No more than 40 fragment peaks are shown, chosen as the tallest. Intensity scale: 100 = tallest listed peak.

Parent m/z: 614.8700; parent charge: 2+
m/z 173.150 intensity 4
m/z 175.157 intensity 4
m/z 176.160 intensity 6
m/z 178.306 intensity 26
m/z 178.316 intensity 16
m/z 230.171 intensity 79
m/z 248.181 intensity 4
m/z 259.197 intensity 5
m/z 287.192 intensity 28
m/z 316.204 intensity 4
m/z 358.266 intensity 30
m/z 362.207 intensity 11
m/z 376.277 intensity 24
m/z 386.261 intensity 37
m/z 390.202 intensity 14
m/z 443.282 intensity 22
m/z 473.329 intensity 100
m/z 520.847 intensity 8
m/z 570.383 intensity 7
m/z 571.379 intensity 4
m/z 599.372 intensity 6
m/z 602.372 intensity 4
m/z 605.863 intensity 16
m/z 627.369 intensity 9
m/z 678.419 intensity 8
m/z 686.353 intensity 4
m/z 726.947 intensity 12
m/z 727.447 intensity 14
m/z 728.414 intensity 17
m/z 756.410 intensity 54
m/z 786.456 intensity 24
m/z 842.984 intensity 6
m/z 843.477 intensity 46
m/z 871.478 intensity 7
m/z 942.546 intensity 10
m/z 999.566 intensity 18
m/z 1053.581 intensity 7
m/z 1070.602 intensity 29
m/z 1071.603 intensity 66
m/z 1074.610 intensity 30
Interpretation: [+229.1629]-GVGPSEPK[+229.1629] (very high, 99%)
Chemical formula: C49[13C]8H95N11[15N]2O16
Mass error: +2.1 ppm
Share of listed intensity explained: 62%
Bond coverage: 6 of 7
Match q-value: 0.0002
Observed mass: 1227.725 Da
Fragment matches: 230.171 (whole tag); 259.197 (a1); 287.192 (b1); 358.266 (a2); 376.277 (y1); 386.261 (b2); 443.282 (b3); 473.329 (y2); 599.372 (a5); 602.372 (y3); 605.863 (p-H2O++); 627.369 (b5); 728.414 (a6); 756.410 (b6); 786.456 (y5); 843.477 (y6); 942.546 (y7)

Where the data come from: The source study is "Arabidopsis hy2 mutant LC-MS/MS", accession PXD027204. Origin (species): Arabidopsis thaliana. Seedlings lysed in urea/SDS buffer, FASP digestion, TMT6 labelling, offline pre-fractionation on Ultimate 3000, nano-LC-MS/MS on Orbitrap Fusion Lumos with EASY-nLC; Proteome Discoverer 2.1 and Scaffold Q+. Experimental condition: strain: Col-4; material: seedlings; genotype: wild type; medium: half-strength Murashige and Skoog, 1% sucrose, agar; fraction: 5. Protein cleavage by trypsin. The peptide ions were fragmented by HCD; the mass spectrometer was Orbitrap Fusion Lumos.